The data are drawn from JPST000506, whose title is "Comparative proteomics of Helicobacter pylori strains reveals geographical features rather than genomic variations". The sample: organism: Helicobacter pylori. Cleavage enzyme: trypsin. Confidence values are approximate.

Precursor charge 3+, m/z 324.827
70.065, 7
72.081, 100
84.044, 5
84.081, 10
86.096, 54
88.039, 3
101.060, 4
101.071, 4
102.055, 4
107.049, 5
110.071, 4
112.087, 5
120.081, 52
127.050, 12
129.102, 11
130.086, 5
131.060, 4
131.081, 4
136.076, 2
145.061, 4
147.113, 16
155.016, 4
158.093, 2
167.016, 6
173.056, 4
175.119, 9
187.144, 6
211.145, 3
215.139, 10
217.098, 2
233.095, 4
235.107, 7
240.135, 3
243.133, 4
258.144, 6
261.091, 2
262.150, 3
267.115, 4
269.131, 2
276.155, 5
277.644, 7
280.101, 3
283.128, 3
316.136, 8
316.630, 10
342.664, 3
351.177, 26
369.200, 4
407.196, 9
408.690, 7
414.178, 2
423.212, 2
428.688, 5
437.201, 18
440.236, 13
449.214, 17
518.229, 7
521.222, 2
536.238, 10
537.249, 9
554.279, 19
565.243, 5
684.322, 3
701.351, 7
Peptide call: VGDFNAH(+57.02)R
Chance of being right: 0.90
Mods: carbamidomethylation on H7; Monoisotopic mass: 971.4573 Da; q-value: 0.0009; Protein: Large ribosomal subunit protein bL17 (rplQ, P56042); Position in protein: 57-64; Order not shown by the fragments: none
Ions assigned:
m/z 72.08: Imm-V
m/z 88.04: Imm-D
m/z 110.07: Imm-H
m/z 112.09: Imm-R-NH3
m/z 120.08: Imm-F
m/z 129.10: a2+
m/z 145.06: internal GD-CO
m/z 158.09: y1-NH3+
m/z 173.06: internal GD
m/z 175.12: y1+
m/z 269.13: y4-NH3++
m/z 277.64: y4++
m/z 342.66: y5-NH3++
m/z 351.18: y5++
m/z 369.20: y2+
m/z 408.69: y6++
m/z 423.21: y3-NH3+
m/z 428.69: y7-NH3++
m/z 437.20: y7++
m/z 440.24: y3+
m/z 537.25: y4-NH3+
m/z 554.28: y4+
m/z 684.32: y5-NH3+
m/z 701.35: y5+